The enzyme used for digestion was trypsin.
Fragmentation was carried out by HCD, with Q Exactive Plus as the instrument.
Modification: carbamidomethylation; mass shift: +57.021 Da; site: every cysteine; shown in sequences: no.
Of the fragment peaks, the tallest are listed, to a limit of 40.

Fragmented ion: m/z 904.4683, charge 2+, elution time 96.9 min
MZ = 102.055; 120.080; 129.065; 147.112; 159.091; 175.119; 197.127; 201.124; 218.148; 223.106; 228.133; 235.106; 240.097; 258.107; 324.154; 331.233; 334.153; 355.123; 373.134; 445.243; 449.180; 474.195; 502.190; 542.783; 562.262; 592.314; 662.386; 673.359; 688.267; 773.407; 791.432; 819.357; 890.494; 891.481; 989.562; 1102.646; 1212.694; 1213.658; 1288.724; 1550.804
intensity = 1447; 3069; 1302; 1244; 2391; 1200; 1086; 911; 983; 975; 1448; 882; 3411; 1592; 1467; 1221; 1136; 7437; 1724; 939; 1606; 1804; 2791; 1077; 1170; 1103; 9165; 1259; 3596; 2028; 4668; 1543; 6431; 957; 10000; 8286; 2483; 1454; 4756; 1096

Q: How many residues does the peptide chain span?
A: 15 amino acid residues.

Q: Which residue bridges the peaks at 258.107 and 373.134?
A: The step is 115.027; aspartate (D) has residue mass 115.027 and matches it.

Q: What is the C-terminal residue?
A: Lysine (K).

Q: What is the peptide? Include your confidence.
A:
1. EQDFWLVVEPSFLAK | very high

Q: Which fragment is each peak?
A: 147.112 is y1, 218.148 is y2, 331.233 is y3, 662.386 is y6, 791.432 is y7, 890.494 is y8, 989.562 is y9, 1102.646 is y10, 1288.724 is y11, 1550.804 is y13, 258.107 is b2, 373.134 is b3, 819.357 is b6, 201.124 is y2-NH3, 773.407 is y7-H2O, 240.097 is b2-H2O, 355.123 is b3-H2O, 502.190 is b4-H2O, 688.267 is b5-H2O, 102.055 is a1, 235.106 is internal-SF, 334.153 is internal-FW, 445.243 is internal-PSFL, 449.180 is internal-DFW, 562.262 is internal-DFWL, 120.080 is imm. F, 159.091 is imm. W